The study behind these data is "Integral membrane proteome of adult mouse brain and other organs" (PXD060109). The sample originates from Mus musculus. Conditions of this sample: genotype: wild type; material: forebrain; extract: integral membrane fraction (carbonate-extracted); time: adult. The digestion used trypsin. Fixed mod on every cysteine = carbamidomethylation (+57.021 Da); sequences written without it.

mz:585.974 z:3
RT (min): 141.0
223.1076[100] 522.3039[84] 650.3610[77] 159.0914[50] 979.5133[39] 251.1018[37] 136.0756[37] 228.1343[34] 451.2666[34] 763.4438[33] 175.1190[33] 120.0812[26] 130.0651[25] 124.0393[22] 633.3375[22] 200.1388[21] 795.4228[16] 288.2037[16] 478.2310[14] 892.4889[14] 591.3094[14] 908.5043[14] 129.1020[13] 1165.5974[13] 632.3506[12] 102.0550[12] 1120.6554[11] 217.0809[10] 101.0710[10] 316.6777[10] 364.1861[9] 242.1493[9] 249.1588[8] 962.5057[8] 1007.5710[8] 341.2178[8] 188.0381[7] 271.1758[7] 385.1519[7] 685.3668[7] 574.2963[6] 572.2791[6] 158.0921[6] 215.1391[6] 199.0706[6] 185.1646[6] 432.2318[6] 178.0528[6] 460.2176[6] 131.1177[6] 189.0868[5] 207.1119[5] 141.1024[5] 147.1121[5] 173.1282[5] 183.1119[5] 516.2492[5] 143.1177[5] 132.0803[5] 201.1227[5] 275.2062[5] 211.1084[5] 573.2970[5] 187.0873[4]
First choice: SYLNIWSELQAYIR, firm, 99%
Mods: none; Molecular formula: C82H122N20O23; Monoisotopic mass: 1754.8992 Da; Backbone bonds with an ion: 12 of 13; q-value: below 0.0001; From protein: Adenylyl cyclase-associated protein 2 (Cap2, Q9CYT6); Location: 187-200; Species: Mus musculus; Observed mass: 1754.900 Da
Peak annotations:
223.1076[100][a2] 522.3039[84][y4] 650.3610[77][y5] 159.0914[50][W immonium] 979.5133[39][y8] 251.1018[37][b2] 136.0756[37][Y immonium] 228.1343[34][internal LN] 451.2666[34][y3] 763.4438[33][y6] 175.1190[33][y1] 120.0812[26][none] 130.0651[25][none] 124.0393[22][none] 633.3375[22][y5-NH3] 200.1388[21][internal LN-CO] 795.4228[16][none] 288.2037[16][y2] 478.2310[14][b4] 892.4889[14][y7] 591.3094[14][b5] 908.5043[14][none] 129.1020[13][none] 1165.5974[13][y9] 632.3506[12][none] 102.0550[12][E immonium] 1120.6554[11][none] 217.0809[10][internal SE] 101.0710[10][Q immonium] 316.6777[10][none] 364.1861[9][b3] 242.1493[9][internal LQ] 249.1588[8][none] 962.5057[8][none] 1007.5710[8][none] 341.2178[8][internal LNI] 188.0381[7][none] 271.1758[7][y2-NH3] 385.1519[7][none] 685.3668[7][none] 574.2963[6][none] 572.2791[6][none] 158.0921[6][y1-NH3] 215.1391[6][none] 199.0706[6][internal SE-H2O] 185.1646[6][none] 432.2318[6][none] 178.0528[6][none] 460.2176[6][b4-H2O] 131.1177[6][none] 189.0868[5][internal SE-CO] 207.1119[5][none] 141.1024[5][none] 147.1121[5][none] 173.1282[5][none] 183.1119[5][none] 516.2492[5][none] 143.1177[5][none] 132.0803[5][none] 201.1227[5][none] 275.2062[5][none] 211.1084[5][none] 573.2970[5][b5-H2O] 187.0873[4][none]